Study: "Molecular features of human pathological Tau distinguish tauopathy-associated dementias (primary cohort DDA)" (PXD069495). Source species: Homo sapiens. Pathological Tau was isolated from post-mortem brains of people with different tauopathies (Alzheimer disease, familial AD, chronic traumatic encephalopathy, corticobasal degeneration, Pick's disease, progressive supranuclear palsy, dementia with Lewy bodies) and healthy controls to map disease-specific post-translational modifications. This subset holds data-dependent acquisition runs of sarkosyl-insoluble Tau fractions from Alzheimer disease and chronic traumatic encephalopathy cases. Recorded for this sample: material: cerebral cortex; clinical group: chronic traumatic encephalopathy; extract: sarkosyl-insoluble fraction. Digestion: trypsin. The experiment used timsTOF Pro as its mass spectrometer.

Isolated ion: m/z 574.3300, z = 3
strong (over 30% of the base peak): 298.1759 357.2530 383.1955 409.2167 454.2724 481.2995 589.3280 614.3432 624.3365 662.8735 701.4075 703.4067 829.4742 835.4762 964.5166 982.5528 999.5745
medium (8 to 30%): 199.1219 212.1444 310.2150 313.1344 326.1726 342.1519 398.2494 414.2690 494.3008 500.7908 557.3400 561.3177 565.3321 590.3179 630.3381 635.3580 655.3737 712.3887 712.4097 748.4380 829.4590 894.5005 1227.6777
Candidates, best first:
* SPIVPDLGLQIHYLR, probability 0.90
PTMs: none | Elemental formula: C80H129N21O21 | Calculated monoisotopic mass: 1719.9672 Da | Precursor mass error: +0.6 ppm | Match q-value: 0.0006 | Protein match: E3 ubiquitin-protein ligase RNF123 (RNF123, Q5XPI4) | Protein positions: 392-406 | Neutral mass: 1719.968 Da | Residues whose order the peaks leave open: S1-I3, D6-L7, G8-L9, I11-R15
Identified fragments: 298.1759 b_3, 310.2150 PIV internal, 326.1726 PDL internal, 383.1955 PDLG internal, 494.3008 b_5, 614.3432 y_10 2+, 624.3365 PDLGLQ internal, 662.8735 y_11 2+, 701.4075 y_5, 703.4067 y_12-H2O 2+, 712.4097 y_12 2+, 829.4742 y_6, 982.5528 y_8-NH3, 999.5745 y_8, 1227.6777 y_10